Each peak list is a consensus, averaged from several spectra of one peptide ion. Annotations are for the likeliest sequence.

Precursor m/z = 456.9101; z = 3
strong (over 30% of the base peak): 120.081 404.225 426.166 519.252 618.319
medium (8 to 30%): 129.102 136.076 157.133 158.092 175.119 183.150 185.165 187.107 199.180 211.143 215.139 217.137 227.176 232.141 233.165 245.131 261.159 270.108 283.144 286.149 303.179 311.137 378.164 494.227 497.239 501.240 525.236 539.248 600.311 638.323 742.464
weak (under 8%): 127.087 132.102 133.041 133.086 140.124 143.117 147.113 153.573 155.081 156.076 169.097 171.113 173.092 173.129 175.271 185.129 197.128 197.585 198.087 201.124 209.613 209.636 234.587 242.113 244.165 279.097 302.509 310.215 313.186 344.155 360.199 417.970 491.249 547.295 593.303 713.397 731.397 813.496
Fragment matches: 120.081 (imm F), 136.076 (imm Y), 155.081 (int(TA-H2O)), 158.092 (y1-NH3), 173.092 (int(TA)), 175.119 (y1), 199.180 (int(LL-CO)), 227.176 (int(LL)), 232.141 (y2), 279.097 (int(YD)), 283.144 (a2), 286.149 (y3-NH3), 303.179 (y3), 311.137 (b2), 378.164 (int(YDV)), 404.225 (y4), 426.166 (b3), 491.249 (int(YDVL)), 497.239 (a4), 501.240 (y5-H2O), 519.252 (y5), 525.236 (b4), 600.311 (y6-H2O), 618.319 (y6), 638.323 (b5), 713.397 (y7-H2O), 731.397 (y7)
Best hit: FYDVLLVDTAGR, probability 0.99
Elemental formula: C63H97N15O19 | Calculated mass: 1367.7085 Da | Matched intensity: 65% | From protein: Signal recognition particle protein (ffh, P0AGD7) | Organism: Escherichia coli | Residues whose order the peaks leave open: F1-Y2

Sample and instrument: The sample was taken from Escherichia coli. Fragment ions were generated by HCD.